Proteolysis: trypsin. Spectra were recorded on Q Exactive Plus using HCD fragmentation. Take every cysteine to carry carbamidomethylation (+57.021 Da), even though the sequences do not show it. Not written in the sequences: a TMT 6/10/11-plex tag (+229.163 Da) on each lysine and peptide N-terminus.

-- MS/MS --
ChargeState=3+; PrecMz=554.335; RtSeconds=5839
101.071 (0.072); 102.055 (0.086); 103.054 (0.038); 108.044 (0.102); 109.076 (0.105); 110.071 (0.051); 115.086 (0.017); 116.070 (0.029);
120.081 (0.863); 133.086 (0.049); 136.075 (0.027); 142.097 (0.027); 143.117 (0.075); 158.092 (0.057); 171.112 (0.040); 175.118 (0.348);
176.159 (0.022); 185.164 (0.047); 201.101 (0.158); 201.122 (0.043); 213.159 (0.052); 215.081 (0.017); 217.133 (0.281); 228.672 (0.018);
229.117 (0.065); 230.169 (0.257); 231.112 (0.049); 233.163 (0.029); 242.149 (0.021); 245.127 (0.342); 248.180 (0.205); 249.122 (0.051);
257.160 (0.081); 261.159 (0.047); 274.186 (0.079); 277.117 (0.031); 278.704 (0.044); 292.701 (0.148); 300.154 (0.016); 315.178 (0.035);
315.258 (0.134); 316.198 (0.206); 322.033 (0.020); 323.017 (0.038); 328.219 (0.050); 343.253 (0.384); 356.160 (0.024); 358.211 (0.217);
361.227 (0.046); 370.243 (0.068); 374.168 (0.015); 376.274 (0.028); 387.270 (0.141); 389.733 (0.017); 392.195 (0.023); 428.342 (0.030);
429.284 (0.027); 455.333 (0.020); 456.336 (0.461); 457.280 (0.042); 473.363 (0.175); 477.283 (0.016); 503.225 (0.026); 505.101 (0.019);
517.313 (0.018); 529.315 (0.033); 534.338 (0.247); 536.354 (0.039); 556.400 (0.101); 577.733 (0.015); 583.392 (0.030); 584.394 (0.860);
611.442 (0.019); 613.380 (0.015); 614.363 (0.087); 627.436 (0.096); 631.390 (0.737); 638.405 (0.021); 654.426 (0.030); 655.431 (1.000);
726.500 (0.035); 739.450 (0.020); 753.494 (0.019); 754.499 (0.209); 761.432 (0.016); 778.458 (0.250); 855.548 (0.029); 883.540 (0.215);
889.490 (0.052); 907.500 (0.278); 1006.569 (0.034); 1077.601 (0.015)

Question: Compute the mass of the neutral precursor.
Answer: 1659.983 Da, i.e. (m/z − 1.00728) × 3.

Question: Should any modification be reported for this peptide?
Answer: Nope.

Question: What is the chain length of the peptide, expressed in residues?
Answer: The peptide has 12 residues.

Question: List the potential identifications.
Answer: ILQAVEFPFLVR, confident

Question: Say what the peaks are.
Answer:
y1	175.118
y2	274.186
y3	387.270
y4	534.338
y5	631.390
y5²⁺	316.198
y6	778.458
y6²⁺	389.733
y7	907.500
y8	1006.569
y9	1077.601
b1	343.253
b2	456.336
b3	584.394
b4	655.431
b5	754.499
b6	883.540
y1-NH3	158.092
y2-NH3	257.160
y3-NH3	370.243
y4-NH3	517.313
y5-NH3	614.363
y6-NH3	761.432
y7-H2O	889.490
b4-NH3	638.405
a1	315.258
a2	428.342
a3	556.400
a4	627.436
a5	726.500
a6	855.548
int AV-CO	143.117
int AV	171.112
int LV-CO	185.164
int VE-CO	201.122
int LV	213.159
int FP-CO	217.133
int VE	229.117
int FL-CO	233.163
int LQ	242.149
int FP	245.127
int EF-CO	249.122
int FL	261.159
int EF	277.117
int AVE	300.154
int EFP-H2O	356.160
int PFL	358.211
int EFP	374.168
int FPF	392.195
int PFLV	457.280
immonium Q	101.071
immonium E	102.055
immonium F	120.081
tag ion	230.169

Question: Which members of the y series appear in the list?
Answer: y1, y2, y3, y4, y5, y6, y7, y8 and y9.

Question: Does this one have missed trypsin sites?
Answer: Zero missed sites.

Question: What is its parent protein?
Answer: cAMP-dependent protein kinase catalytic subunit beta (Prkacb, P68181), residues 95 to 106.

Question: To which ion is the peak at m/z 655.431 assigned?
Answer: Peak m/z 655.431 -> b4: the first 4 residues (ILQA), charge 1+.